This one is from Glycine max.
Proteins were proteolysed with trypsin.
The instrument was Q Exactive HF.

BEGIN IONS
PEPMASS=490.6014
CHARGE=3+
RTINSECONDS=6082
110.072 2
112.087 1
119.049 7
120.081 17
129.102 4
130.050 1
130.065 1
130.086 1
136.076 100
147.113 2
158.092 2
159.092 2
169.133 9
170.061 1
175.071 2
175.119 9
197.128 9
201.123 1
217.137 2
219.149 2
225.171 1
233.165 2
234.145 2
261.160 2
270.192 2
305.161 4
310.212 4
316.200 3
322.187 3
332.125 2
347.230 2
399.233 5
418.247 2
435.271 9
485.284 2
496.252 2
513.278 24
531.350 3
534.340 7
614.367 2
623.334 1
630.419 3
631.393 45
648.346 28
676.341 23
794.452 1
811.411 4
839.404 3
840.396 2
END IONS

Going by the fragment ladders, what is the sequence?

Precursor at m/z 490.6014 and 3+, hence neutral mass 1468.782 Da.

The y series is read from the C-terminus and starts from water plus a proton (19.018):
y1 175.119: +156.101 = R
y2 322.187: +147.068 = F
y3 435.271: +113.084 = L/I
y4 534.340: +99.069 = V
y5 631.393: +97.053 = P
y6 794.452: +163.059 = Y
From: last y ion; to: whole peptide (MH+); difference: 675.34 = a gap that this step does not resolve

Reading the b ions from the N-terminus, with a proton (1.007) as the start:
b2 270.192: +269.185 = possibly L/I + R
b3 399.233: +129.041 = E
b4 513.278: +114.045 = N
b5 676.341: +163.063 = Y
b6 839.404: +163.063 = Y

The steps fix (269.185 Da)ENYYPVLFR, where a mass stands for residues that they leave open. L is written for L/I.

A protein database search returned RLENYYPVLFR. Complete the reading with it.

269.185 Da is RL, whose residues add up to 269.185.
Total: 1468.783 Da calculated, 1468.782 Da from the precursor.

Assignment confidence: confident, 99%
Identified fragments: 175.119 y1; 322.187 y2; 435.271 y3; 534.340 y4; 631.393 y5; 316.200 y5^2; 794.452 y6; 270.192 b2; 399.233 b3; 513.278 b4; 676.341 b5; 839.404 b6; 648.346 b10^2; 158.092 y1-17; 305.161 y2-17; 418.247 y3-17; 614.367 y5-17; 496.252 b4-17; 485.284 a4; 811.411 a6; 169.133 int. PV-28; 197.128 int. PV; 233.165 int. LF-28; 261.160 int. LF; 310.212 int. PVL; 112.087 imm. R-17; 120.081 imm. F; 136.076 imm. Y